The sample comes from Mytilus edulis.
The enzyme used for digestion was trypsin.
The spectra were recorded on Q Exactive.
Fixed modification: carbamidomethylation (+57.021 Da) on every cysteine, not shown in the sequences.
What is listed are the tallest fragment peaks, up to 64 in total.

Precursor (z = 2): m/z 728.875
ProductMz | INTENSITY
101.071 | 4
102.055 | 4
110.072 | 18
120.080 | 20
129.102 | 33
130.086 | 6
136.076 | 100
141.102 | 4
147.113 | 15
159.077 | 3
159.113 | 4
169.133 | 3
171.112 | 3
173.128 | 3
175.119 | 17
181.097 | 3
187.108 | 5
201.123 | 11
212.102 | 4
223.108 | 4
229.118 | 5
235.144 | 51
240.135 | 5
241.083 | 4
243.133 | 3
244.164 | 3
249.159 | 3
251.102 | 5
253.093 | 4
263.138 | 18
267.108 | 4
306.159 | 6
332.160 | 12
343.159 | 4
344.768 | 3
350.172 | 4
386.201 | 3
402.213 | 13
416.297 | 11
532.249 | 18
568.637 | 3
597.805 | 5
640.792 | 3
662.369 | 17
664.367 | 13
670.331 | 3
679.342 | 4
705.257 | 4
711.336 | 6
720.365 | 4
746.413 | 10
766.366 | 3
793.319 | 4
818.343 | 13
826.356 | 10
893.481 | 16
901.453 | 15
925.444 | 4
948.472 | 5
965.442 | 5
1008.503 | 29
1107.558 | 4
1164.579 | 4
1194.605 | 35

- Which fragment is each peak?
  y1 147.113
y3 416.297
y6 746.413
y7 893.481
y8 1008.503
y9 1107.558
y10 1194.605
y10^2 597.805
y11^2 679.342
b2 263.138
b3 350.172
b6 711.336
y1-H2O 129.102
y1-NH3 130.086
y11-H2O^2 670.331
b3-H2O 332.160
a2 235.144
precursor-NH3^2 720.365
SV-CO internal 159.113
SV internal 187.108
DL-CO internal 201.123
YS-CO internal 223.108
DL internal 229.118
YS internal 251.102
Imm-Q 101.071
Imm-F 120.080
Imm-Y 136.076

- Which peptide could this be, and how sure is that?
  VYSVDFSQDLRK
Match probability: 0.99

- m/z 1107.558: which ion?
  You are looking at y9 at m/z 1107.558, which corresponds to the last 9 residues (VDFSQDLRK), charge 1+.